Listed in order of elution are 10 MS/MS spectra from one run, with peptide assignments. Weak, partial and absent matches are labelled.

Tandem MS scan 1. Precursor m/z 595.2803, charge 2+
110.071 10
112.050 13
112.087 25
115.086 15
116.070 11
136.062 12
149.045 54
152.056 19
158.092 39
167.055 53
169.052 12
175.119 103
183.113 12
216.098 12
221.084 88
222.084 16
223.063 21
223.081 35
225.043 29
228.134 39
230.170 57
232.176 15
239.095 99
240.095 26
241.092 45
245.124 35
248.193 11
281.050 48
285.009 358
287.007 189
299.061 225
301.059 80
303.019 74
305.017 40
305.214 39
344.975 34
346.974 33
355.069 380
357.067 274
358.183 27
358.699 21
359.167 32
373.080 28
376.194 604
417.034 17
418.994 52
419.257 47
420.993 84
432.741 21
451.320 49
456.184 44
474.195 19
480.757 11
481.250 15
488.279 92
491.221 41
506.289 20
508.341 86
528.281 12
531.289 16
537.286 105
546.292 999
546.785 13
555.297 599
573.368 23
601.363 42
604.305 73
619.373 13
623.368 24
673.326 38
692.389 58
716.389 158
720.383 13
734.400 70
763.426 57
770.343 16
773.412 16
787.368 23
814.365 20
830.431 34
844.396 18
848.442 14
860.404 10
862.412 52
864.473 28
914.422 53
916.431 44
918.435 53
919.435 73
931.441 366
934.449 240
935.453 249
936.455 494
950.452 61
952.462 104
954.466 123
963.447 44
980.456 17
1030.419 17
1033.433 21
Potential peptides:
1. (tmtpro)-NS(ph)LDGGSR: very high
Explained peaks: 112.087 (R-NH3 immonium), 158.092 (y1-NH3), 175.119 (y1), 245.124 (y2-NH3), 305.214 (cleaved tag), 358.183 (y4-H2O), 359.167 (y4-NH3), 376.194 (y4), 419.257 (b1), 474.195 (y5-NH3), 488.279 (b2-H3PO4), 491.221 (y5), 546.292 (parent-H3PO4²⁺), 601.363 (b3-H3PO4), 604.305 (y6), 673.326 (y7-H3PO4), 716.389 (b4-H3PO4), 773.412 (b5-H3PO4), 814.365 (b4), 830.431 (b6-H3PO4)

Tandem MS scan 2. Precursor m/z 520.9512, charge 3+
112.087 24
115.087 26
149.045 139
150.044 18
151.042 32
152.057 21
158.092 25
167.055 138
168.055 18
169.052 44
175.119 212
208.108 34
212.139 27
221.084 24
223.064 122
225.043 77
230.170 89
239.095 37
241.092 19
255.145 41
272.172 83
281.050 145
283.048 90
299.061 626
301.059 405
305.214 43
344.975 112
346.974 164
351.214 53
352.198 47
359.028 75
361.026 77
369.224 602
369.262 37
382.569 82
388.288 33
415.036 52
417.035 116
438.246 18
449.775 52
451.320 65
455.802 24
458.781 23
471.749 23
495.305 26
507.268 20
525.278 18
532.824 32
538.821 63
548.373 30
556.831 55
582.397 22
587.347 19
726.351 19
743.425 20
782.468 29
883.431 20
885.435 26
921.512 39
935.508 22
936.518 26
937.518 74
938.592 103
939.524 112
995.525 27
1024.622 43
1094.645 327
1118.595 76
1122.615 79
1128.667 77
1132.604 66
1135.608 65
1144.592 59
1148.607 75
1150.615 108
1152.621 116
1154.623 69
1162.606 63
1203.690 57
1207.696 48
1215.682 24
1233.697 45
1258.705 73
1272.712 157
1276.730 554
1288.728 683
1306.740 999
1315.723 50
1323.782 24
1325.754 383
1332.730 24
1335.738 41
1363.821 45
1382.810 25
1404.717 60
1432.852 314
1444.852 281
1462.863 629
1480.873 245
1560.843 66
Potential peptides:
1. (tmtpro)-K(tmtpro)SNSS(ph)PPR: high
2. (tmtpro)-K(tmtpro)SNS(ph)SPPR: very low
The site of the modification is ambiguous.
Explained peaks (first sequence): 112.087 (R-NH3 immonium), 158.092 (y1-NH3), 175.119 (y1), 255.145 (y2-NH3), 272.172 (y2), 305.214 (cleaved tag), 351.214 (y3-H2O), 352.198 (y3-NH3), 369.224 (y3), 369.262 (b1²⁺), 438.246 (y4-H3PO4), 525.278 (y5-H3PO4), 726.351 (y7-H3PO4), 938.592 (b3), 1094.645 (b5-H3PO4), 1560.843 (parent)

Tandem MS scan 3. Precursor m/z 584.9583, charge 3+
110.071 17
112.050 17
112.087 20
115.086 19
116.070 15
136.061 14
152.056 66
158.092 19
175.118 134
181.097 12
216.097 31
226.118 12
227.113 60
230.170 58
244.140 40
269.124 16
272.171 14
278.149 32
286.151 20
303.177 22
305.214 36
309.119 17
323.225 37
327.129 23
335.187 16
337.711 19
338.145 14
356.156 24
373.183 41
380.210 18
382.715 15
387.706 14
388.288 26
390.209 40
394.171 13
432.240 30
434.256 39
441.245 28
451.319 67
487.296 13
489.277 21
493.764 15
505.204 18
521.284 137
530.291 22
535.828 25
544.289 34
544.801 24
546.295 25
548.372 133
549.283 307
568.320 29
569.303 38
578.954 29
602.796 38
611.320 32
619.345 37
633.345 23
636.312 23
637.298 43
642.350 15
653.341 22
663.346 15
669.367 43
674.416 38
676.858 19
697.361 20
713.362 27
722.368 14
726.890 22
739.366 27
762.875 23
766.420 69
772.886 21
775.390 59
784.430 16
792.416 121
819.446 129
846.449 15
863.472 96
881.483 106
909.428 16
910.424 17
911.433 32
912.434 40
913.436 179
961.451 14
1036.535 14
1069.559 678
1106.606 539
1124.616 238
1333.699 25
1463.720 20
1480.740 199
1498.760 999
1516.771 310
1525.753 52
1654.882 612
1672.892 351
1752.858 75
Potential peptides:
1. (tmtpro)-EDSRPPT(ph)PVSQR: very high
Explained peaks: 112.087 (R-NH3 immonium), 158.092 (y1-NH3), 175.118 (y1), 286.151 (y2-NH3), 303.177 (y2), 305.214 (cleaved tag), 335.187 (y6-H3PO4²⁺), 373.183 (y3-NH3), 387.706 (b4-H2O²⁺), 390.209 (y3), 432.240 (y8-H3PO4²⁺), 434.256 (b1), 489.277 (y4), 493.764 (b6²⁺), 521.284 (a2), 549.283 (b2), 568.320 (y5-H2O), 569.303 (y5-NH3), 578.954 (parent-H2O³⁺), 602.796 (y10²⁺), 611.320 (y11-H3PO4²⁺), 633.345 (b9-H3PO4²⁺), 636.312 (b3), 669.367 (y6-H3PO4), 676.858 (b10-H3PO4²⁺), 766.420 (y7-H3PO4), 775.390 (b4-NH3), 792.416 (b4), 863.472 (y8-H3PO4), 961.451 (y8), 1069.559 (b7-H3PO4), 1106.606 (y10-H3PO4), 1752.858 (parent)

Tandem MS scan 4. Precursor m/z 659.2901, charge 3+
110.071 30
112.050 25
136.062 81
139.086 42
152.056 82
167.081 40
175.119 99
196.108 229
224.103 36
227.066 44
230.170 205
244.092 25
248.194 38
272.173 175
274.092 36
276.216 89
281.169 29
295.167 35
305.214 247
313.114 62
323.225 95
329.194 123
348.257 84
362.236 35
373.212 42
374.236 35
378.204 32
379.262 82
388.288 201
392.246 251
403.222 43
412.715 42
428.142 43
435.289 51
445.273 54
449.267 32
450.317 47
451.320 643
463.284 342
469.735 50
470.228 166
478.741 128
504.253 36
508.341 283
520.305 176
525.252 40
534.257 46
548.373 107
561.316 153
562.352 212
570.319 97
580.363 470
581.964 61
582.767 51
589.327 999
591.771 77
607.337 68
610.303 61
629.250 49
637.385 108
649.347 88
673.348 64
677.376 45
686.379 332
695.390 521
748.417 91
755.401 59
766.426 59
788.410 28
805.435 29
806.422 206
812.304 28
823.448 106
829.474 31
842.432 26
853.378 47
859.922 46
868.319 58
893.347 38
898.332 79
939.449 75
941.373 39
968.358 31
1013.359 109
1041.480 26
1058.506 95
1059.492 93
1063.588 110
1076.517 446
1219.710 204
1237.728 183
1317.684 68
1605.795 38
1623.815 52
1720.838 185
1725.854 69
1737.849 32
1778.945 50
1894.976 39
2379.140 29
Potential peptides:
1. (tmtpro)-SAGS(ph)PSS(ph)DQDEK(tmtpro): low
2. (tmtpro)-SAGS(ph)PS(ph)SDQDEK(tmtpro): low
3. (tmtpro)-SAGSPS(ph)S(ph)DQDEK(tmtpro): very low
The site of the modification is ambiguous.
Explained peaks (first sequence): 244.092 (internal DQ), 305.214 (cleaved tag), 392.246 (b1), 403.222 (y4-H2O²⁺), 435.289 (a2), 445.273 (b2-H2O), 451.320 (y1), 463.284 (b2), 504.253 (y6-H3PO4²⁺), 520.305 (b3), 562.352 (y2-H2O), 580.363 (y2), 589.327 (b4-H3PO4), 677.376 (y3-H2O), 686.379 (b5-H3PO4), 695.390 (y3), 805.435 (y4-H2O), 806.422 (y4-NH3), 823.448 (y4), 853.378 (b6-H2O)

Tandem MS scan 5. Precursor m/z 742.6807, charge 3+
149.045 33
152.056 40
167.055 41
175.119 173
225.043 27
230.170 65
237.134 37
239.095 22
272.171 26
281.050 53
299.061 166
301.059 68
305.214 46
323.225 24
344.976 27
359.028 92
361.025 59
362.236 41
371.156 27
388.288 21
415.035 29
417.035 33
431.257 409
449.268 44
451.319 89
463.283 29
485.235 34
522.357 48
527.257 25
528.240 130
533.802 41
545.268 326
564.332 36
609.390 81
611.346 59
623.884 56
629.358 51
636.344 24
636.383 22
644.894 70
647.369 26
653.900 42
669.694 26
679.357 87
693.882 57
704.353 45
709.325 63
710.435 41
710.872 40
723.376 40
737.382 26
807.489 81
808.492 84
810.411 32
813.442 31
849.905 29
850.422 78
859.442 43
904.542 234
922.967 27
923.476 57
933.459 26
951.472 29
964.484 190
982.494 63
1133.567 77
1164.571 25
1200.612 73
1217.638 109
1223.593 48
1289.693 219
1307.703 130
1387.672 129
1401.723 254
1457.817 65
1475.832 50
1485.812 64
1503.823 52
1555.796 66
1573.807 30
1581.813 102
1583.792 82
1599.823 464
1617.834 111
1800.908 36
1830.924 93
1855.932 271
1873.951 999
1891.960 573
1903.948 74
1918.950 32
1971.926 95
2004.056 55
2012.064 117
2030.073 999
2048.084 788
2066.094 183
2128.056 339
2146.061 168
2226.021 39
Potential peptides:
1. (tmtpro)-GS(ph)PTPSPRPGS(ph)PVPGSER: moderate
2. (tmtpro)-GSPT(ph)PSPRPGS(ph)PVPGSER: very low
3. (tmtpro)-GSPTPS(ph)PRPGS(ph)PVPGSER: very low
The site of the modification is ambiguous.
Explained peaks (first sequence): 175.119 (y1), 305.214 (cleaved tag), 362.236 (b1), 371.156 (internal PGSE), 431.257 (b2-H3PO4), 527.257 (y5-H2O), 528.240 (y5-NH3), 533.802 (b8-H3PO4²⁺), 545.268 (y5), 629.358 (b4-H3PO4), 636.344 (internal PTPSPR), 709.325 (b4-H2O), 723.376 (y7-H2O), 810.411 (y8-H3PO4), 813.442 (b6-H3PO4), 964.484 (y10-H3PO4), 1164.571 (b8), 1217.638 (y12-H3PO4), 1387.672 (b11-H3PO4), 1401.723 (y14-H3PO4), 1583.792 (b13-H3PO4), 1599.823 (y16-H3PO4), 2226.021 (parent)

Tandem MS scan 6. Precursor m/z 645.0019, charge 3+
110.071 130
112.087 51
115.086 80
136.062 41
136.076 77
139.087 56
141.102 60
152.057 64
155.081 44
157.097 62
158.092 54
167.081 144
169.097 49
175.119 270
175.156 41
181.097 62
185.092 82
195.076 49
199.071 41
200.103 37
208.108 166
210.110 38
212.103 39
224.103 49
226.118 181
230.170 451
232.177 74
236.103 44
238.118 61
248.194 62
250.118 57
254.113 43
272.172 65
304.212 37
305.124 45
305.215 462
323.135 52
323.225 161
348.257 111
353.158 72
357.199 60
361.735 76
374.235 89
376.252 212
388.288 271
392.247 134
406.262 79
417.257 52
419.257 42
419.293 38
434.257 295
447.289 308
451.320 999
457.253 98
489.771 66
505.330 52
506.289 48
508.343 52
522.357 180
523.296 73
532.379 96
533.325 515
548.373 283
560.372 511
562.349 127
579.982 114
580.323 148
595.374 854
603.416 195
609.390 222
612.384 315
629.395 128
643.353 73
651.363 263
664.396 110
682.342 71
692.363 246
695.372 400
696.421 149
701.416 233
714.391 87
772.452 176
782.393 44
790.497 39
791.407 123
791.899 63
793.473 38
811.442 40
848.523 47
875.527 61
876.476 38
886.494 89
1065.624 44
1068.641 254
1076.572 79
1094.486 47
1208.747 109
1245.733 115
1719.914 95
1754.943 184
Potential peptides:
1. (tmtpro)-EVPAANSS(ph)PSSAK(tmtpro): moderate
2. (tmtpro)-EVPAANS(ph)SPSSAK(tmtpro): very low
The site of the modification is ambiguous.
Explained peaks (first sequence): 305.215 (cleaved tag), 406.262 (a1), 434.257 (b1), 451.320 (y1), 505.330 (a2), 522.357 (y2), 533.325 (b2), 609.390 (y3), 696.421 (y4), 701.416 (b4), 772.452 (b5), 793.473 (y5), 886.494 (b6)

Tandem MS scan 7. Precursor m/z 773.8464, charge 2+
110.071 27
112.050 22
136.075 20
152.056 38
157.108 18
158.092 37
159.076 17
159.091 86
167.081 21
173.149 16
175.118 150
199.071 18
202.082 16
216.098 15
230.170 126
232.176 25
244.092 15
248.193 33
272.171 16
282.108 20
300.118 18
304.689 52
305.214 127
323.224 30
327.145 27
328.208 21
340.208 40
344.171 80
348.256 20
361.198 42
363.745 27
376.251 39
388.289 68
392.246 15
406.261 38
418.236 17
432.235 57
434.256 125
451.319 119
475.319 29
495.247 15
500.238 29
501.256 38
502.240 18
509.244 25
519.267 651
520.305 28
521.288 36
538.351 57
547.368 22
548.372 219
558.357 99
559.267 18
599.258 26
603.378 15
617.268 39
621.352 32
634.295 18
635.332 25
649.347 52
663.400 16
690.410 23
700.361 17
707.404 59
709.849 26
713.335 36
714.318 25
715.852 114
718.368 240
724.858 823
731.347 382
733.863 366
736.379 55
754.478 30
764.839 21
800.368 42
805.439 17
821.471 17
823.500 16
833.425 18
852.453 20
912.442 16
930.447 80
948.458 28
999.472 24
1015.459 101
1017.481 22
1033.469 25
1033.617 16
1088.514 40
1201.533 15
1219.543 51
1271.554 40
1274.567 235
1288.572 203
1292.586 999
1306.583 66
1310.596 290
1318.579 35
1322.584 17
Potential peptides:
1. (tmtpro)-ESQS(ph)PDSAWR: very high
Explained peaks: 157.108 (y1-H2O), 158.092 (y1-NH3), 159.076 (internal SA), 159.091 (W immonium), 175.118 (y1), 216.098 (internal SQ), 282.108 (internal PDS-H2O), 300.118 (internal PDS), 305.214 (cleaved tag), 344.171 (y2-NH3), 361.198 (y2), 406.261 (a1), 432.235 (y3), 434.256 (b1), 501.256 (y4-H2O), 502.240 (y4-NH3), 519.267 (y4), 521.288 (b2), 617.268 (y5-NH3), 621.352 (a3), 634.295 (y5), 649.347 (b3), 713.335 (y6-H2O), 714.318 (y6-NH3), 718.368 (b4-H3PO4), 724.858 (parent-H3PO4²⁺), 731.347 (y6), 764.839 (parent-H2O²⁺), 800.368 (y7-H3PO4), 930.447 (b6-H3PO4), 1015.459 (y9-H3PO4), 1017.481 (b7-H3PO4), 1088.514 (b8-H3PO4)

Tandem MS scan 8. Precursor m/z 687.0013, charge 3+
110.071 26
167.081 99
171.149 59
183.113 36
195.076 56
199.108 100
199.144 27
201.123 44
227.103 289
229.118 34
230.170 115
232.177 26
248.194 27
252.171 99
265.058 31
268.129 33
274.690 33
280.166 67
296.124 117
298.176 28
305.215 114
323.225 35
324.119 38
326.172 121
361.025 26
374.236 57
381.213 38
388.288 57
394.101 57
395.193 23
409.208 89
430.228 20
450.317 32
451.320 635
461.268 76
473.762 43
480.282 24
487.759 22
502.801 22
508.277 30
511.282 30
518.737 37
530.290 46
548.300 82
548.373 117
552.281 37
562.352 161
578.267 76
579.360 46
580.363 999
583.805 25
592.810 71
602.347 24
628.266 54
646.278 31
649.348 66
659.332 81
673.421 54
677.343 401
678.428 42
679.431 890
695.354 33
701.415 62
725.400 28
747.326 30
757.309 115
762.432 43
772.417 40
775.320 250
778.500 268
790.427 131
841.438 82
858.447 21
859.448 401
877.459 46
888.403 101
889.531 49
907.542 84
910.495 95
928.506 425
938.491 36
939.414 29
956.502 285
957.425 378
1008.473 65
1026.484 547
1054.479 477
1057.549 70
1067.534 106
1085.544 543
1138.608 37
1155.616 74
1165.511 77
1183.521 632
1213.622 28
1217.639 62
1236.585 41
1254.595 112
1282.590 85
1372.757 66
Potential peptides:
1. (tmtpro)-S(ph)SSELS(ph)PEVVEK(tmtpro): moderate
2. (tmtpro)-SS(ph)SELS(ph)PEVVEK(tmtpro): very low
The site of the modification is ambiguous.
Explained peaks (first sequence): 171.149 (internal VV-CO), 199.108 (internal PE-CO), 199.144 (internal VV), 201.123 (internal EV-CO), 227.103 (internal PE), 229.118 (internal EV), 265.058 (internal S(ph)P), 305.215 (cleaved tag), 326.172 (internal PEV), 394.101 (internal S(ph)PE), 451.320 (y1), 461.268 (b2-H3PO4), 502.801 (y6²⁺), 548.300 (b3-H3PO4), 562.352 (y2-H2O), 580.363 (y2), 628.266 (b3-H2O), 646.278 (b3), 677.343 (b4-H3PO4), 679.431 (y3), 747.326 (a4), 757.309 (b4-H2O), 775.320 (b4), 778.500 (y4), 790.427 (b5-H3PO4), 888.403 (b5), 889.531 (y5-H2O), 907.542 (y5), 957.425 (b6-H3PO4), 1054.479 (b7-H3PO4), 1183.521 (b8-H3PO4), 1282.590 (b9-H3PO4)

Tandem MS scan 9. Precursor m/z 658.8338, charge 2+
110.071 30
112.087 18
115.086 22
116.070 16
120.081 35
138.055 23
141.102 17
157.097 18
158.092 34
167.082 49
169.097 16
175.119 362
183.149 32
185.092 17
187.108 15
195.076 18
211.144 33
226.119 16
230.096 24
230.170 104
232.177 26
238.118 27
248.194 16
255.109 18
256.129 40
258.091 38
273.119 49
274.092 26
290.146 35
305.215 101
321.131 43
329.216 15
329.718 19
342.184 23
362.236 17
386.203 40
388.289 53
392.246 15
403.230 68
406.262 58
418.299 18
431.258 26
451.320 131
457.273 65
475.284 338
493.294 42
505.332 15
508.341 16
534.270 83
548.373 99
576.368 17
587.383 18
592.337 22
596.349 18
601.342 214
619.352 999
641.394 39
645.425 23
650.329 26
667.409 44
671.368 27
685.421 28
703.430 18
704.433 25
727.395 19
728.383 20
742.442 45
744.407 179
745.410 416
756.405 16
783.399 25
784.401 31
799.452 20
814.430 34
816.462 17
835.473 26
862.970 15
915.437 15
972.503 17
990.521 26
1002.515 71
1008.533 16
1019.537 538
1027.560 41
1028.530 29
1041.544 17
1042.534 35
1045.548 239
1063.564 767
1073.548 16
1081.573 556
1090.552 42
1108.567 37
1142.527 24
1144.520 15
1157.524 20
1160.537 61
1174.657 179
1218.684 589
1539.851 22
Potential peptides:
1. (tmtpro)-TS(ph)PLMLDR: very high
Explained peaks: 112.087 (R-NH3 immonium), 158.092 (y1-NH3), 175.119 (y1), 273.119 (y2-NH3), 290.146 (y2), 305.215 (cleaved tag), 386.203 (y3-NH3), 403.230 (y3), 406.262 (b1), 475.284 (b2-H3PO4), 534.270 (y4), 685.421 (b4-H3PO4), 744.407 (y6), 783.399 (b4), 816.462 (b5-H3PO4)

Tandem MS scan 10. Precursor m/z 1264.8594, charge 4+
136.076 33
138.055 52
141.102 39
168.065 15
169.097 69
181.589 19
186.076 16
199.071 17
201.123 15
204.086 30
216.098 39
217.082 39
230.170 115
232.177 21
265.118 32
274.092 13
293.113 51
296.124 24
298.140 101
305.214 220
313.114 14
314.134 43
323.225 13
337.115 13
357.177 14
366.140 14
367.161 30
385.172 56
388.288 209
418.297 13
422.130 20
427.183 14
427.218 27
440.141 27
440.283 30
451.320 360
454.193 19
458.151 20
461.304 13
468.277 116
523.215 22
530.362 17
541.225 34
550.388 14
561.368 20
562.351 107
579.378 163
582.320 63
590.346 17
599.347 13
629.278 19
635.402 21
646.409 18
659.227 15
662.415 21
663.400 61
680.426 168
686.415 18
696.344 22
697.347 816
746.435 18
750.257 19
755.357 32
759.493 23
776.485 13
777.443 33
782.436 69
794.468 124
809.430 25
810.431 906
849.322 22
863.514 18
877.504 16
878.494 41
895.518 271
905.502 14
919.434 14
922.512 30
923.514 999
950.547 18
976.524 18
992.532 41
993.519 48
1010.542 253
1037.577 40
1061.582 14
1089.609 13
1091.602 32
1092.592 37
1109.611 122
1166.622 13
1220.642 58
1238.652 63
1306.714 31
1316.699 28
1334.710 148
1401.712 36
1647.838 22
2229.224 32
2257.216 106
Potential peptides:
1. (tmtpro)-YNDLIPAESSSLTEK(tmtpro)PS(ph)EISDSQGSDSEYEVDTNTQK(tmtpro): very low
2. (tmtpro)-YNDLIPAESSSLTEK(tmtpro)PSEISDS(ph)QGSDSEYEVDTNTQK(tmtpro): very low
3. (tmtpro)-YNDLIPAESSSLTEK(tmtpro)PSEISDSQGS(ph)DSEYEVDTNTQK(tmtpro): very low
4. (tmtpro)-YNDLIPAESSSLTEK(tmtpro)PSEIS(ph)DSQGSDSEYEVDTNTQK(tmtpro): very low
The site of the modification is ambiguous.
Explained peaks (first sequence): 136.076 (Y immonium), 141.102 (internal PA-CO), 169.097 (internal PA), 199.071 (internal ES-H2O), 201.123 (internal SL), 216.098 (internal SQ), 217.082 (internal ES), 265.118 (internal EY-CO), 293.113 (internal EY), 298.140 (internal PAE), 305.214 (cleaved tag), 385.172 (internal PAES), 440.283 (a1), 451.320 (y1), 468.277 (b1), 530.362 (internal K(tmtpro)P), 561.368 (y2-H2O), 562.351 (y2-NH3), 579.378 (y2), 582.320 (b2), 662.415 (y3-H2O), 663.400 (y3-NH3), 680.426 (y3), 697.347 (b3), 776.485 (internal LTEK(tmtpro)), 777.443 (y4-NH3), 782.436 (a4), 794.468 (y4), 810.431 (b4), 877.504 (y5-H2O), 878.494 (y5-NH3), 895.518 (y5), 905.502 (b5-H2O), 923.514 (b5), 992.532 (y6-H2O), 993.519 (y6-NH3), 1010.542 (y6), 1091.602 (b7), 1092.592 (y7-NH3), 1109.611 (y7), 1220.642 (b8), 1238.652 (y8), 1401.712 (y9), 2229.224 (a15), 2257.216 (b15)

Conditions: The sample was taken from Mus musculus. Sample details: material: chondrocytes; extract: phosphopeptide enriched (Fe-NTA); fraction: 05. Digested with trypsin. Data were collected on Orbitrap Fusion Lumos.